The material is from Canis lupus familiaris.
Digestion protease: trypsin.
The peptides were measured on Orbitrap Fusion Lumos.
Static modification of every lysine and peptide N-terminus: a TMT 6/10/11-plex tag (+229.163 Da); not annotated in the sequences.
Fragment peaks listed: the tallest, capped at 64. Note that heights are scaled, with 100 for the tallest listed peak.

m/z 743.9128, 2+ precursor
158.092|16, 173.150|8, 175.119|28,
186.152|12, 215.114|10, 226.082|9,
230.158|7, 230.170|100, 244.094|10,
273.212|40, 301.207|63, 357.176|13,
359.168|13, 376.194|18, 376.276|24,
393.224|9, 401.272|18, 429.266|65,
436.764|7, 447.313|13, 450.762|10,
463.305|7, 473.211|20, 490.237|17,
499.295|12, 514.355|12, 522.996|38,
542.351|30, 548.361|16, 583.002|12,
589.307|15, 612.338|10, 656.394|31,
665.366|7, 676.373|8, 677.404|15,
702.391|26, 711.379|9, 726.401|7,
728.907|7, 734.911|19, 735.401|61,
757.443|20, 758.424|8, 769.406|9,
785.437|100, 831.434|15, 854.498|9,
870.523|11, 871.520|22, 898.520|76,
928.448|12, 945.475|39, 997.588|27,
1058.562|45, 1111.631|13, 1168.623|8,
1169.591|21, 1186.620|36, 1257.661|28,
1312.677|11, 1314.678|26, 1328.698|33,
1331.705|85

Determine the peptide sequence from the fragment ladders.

In neutral form, the 2+ precursor at m/z 743.9128 has a mass of 1485.811 Da.

y series, read from the C-terminus, starting from water plus a proton (19.018):
y1 175.119: +156.101 = R
y ion 376.194: +201.075 = a gap consistent with N + S
y ion 490.237: +114.043 = N
y ion 589.307: +99.070 = V
y ion 702.391: +113.084 = L/I
y ion 831.434: +129.043 = E
y ion 945.475: +114.041 = N
y ion 1058.562: +113.087 = L/I
y ion 1186.620: +128.058 = Q
The gap from the last y ion to the whole peptide (MH+) is 300.20, which corresponds to A with the terminal +229.16

b ladder from the N-terminus, baseline proton = 1.007:
b1 301.207: +300.200 = A with the terminal +229.16
b2 429.266: +128.059 = Q
b3 542.351: +113.085 = L/I
b4 656.394: +114.043 = N
b5 785.437: +129.043 = E
b6 898.520: +113.083 = L/I
b7 997.588: +99.068 = V
b8 1111.631: +114.043 = N

Result: AQLNELVN[gap 201.075]R, incomplete where a mass is shown. Mass does not tell L from I, so L stands for either.

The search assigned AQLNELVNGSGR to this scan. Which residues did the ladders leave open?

GSG accounts for the 201.075 gap (calc. 201.075).
Total: 1485.810 Da calculated, 1485.811 Da from the precursor.

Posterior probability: 99%
Labelled peaks:
ion	m/z
y1-NH3	158.092
y1	175.119
y2-NH3	215.114
NE-H2O internal	226.082
tag ion	230.170
NE internal	244.094
a1	273.212
b1	301.207
LNE internal	357.176
y4-NH3	359.168
y4	376.194
a2	401.272
b2	429.266
y5-NH3	473.211
y5	490.237
a3	514.355
b3	542.351
y6	589.307
b4	656.394
y7	702.391
p-H2O++	734.911
p-NH3++	735.401
a5	757.443
b5	785.437
y8	831.434
a6	870.523
b6	898.520
y9-NH3	928.448
y9	945.475
b7	997.588
y10	1058.562
b8	1111.631
y11-NH3	1169.591
y11	1186.620